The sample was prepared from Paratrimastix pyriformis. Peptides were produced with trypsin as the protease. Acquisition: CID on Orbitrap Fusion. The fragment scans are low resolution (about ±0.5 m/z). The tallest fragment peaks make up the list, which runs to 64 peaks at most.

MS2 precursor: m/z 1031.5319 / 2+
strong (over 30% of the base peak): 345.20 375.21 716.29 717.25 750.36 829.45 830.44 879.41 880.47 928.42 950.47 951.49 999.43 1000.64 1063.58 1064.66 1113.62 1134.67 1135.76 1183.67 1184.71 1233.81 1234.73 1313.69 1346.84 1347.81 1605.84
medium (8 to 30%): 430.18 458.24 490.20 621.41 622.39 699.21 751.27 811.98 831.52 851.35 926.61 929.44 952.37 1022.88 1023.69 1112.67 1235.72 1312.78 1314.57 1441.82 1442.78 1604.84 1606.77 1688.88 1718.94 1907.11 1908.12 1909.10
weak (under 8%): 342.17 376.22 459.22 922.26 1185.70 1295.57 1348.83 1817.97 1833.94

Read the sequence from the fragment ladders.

Charge 2+ and m/z 1031.5319 put the neutral mass of the precursor at 2061.049 Da.

y ladder from the C-terminus, baseline water + proton = 19.018:
y(n) 375.21: +356.19 = an unresolved gap
y(n) 490.20: +114.99 = D
y(n) 716.29: +226.09 = a gap that could be E + P, or L/I + L/I
y(n) 829.45: +113.16 = L/I
y(n) 928.42: +98.97 = V
y(n) 999.43: +71.01 = A
y(n) 1112.67: +113.24 = L/I
y(n) 1183.67: +71.00 = A
y(n) 1312.78: +129.11 = E
y(n) 1441.82: +129.04 = E
y(n) 1604.84: +163.02 = Y
Mass difference, last y ion to MH+: 457.22 = a gap that could be D + L/I, or E + V, or M + P, or N + N, after taking off the terminal +229.16

Reading from the N-terminal end, the b series starts at a proton (1.007):
b1 345.20: +344.19 = D with the terminal +229.16
b2 458.24: +113.04 = L/I
b3 621.41: +163.17 = Y
b4 750.36: +128.95 = E
b5 879.41: +129.05 = E
b6 950.47: +71.06 = A
b7 1063.58: +113.11 = L/I
b8 1134.67: +71.09 = A
b9 1233.81: +99.14 = V
b10 1346.84: +113.03 = L/I

Sequence with mass gaps: [+229.1629]-DLYEEALAVL<gap 226.09>D<gap 356.19>. L stands for leucine or isoleucine, which have the same mass.

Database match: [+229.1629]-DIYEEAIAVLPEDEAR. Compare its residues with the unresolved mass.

The gap of 226.09 is PE, calculated 226.095.
The gap of 356.19 is EAR, calculated 356.181.
Whole peptide: calculated 2061.047 Da, measured 2061.049.

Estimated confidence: 99%
Peaks accounted for:
| m/z | ion |
|---|---|
| 716.29 | y6 |
| 999.43 | y9 |
| 829.45 | y7 |
| 950.47 | b6 |
| 1233.81 | b9 |
| 1134.67 | b8 |
| 1063.58 | b7 |
| 879.41 | b5 |
| 951.49 | b6 iso1 |
| 830.44 | y7 iso1 |
| 1346.84 | b10 |
| 750.36 | b4 |
| 1183.67 | y11 |
| 717.25 | y6 iso1 |
| 375.21 | y3 |
| 880.47 | b5 iso1 |
| 928.42 | y8 |
| 345.20 | b1 |
| 621.41 | b3 |
| 458.24 | b2 |
| 1112.67 | y10 |
| 1312.78 | y12 |
| 1604.84 | y14 |
| 751.27 | b4 iso1 |
| 1441.82 | y13 |
| 1022.88 | precursor-18^2 |
| 490.20 | y4 |
| 699.21 | y6-17 |
| 622.39 | b3 iso1 |
| 851.35 | a5 |
| 430.18 | a2 |
| 376.22 | y3 iso1 |
| 1295.57 | y12-17 |
| 459.22 | b2 iso1 |